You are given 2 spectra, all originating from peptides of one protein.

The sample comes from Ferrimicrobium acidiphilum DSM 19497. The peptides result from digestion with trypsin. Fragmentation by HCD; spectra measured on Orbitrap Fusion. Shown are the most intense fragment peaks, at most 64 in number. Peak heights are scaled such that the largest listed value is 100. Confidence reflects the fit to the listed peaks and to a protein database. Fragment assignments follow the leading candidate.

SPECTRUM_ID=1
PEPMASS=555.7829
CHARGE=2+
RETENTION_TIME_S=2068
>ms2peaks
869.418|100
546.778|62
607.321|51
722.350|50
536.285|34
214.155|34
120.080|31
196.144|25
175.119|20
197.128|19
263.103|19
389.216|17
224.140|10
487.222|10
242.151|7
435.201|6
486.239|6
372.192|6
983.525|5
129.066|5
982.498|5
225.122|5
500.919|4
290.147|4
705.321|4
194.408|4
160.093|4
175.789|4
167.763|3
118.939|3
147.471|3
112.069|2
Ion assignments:
m/z 175.12: y1+
m/z 290.15: y2+
m/z 536.29: y4+
m/z 607.32: y5+
m/z 869.42: y7+
m/z 982.50: y8+
m/z 242.15: b2+
m/z 389.22: b3+
m/z 722.35: b6+
m/z 224.14: b2-H2O+
m/z 225.12: b2-NH3+
m/z 372.19: b3-NH3+
m/z 486.24: b4-H2O+
m/z 487.22: b4-NH3+
m/z 705.32: b6-NH3+
m/z 214.16: a2+
m/z 546.78: precursor-H2O++
m/z 263.10: int FD
m/z 120.08: imm(F)
Potential peptides:
1) QIFDAFVDR (99%)

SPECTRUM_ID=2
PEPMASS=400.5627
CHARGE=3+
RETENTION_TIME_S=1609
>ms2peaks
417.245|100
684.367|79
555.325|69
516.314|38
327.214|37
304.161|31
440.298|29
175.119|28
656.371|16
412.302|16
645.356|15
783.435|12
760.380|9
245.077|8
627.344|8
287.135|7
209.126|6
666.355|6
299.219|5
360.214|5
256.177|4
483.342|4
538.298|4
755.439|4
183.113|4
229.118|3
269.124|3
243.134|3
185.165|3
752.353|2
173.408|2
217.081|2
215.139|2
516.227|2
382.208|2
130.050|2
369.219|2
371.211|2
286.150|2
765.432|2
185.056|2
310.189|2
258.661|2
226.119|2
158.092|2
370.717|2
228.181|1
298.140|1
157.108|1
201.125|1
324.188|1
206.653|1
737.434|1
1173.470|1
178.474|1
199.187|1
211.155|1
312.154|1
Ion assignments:
m/z 175.12: y1+
m/z 304.16: y2+
m/z 417.25: y3+
m/z 209.13: y3++
m/z 516.31: y4+
m/z 258.66: y4++
m/z 645.36: y5+
m/z 760.38: y6+
m/z 256.18: b2+
m/z 327.21: b3+
m/z 440.30: b4+
m/z 555.33: b5+
m/z 684.37: b6+
m/z 783.44: b7+
m/z 157.11: y1-H2O+
m/z 158.09: y1-NH3+
m/z 286.15: y2-H2O+
m/z 287.14: y2-NH3+
m/z 627.34: y5-H2O+
m/z 310.19: b3-NH3+
m/z 538.30: b5-NH3+
m/z 666.36: b6-H2O+
m/z 765.43: b7-H2O+
m/z 228.18: a2+
m/z 299.22: a3+
m/z 412.30: a4+
m/z 656.37: a6+
m/z 755.44: a7+
m/z 201.13: int ID-CO
m/z 215.14: int IE-CO
m/z 217.08: int DE-CO
m/z 229.12: int ID
m/z 243.13: int IE
m/z 245.08: int DE
Potential peptides:
1) RVAIDEVIER (99%)

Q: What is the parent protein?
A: L-glutamate gamma-semialdehyde dehydrogenase (rocA2, A0A0D8FUP3).

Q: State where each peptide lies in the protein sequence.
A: RVAIDEVIER (209-218), QIFDAFVDR (789-797).

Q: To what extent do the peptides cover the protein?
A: A total of 19 of 984 residues (2%).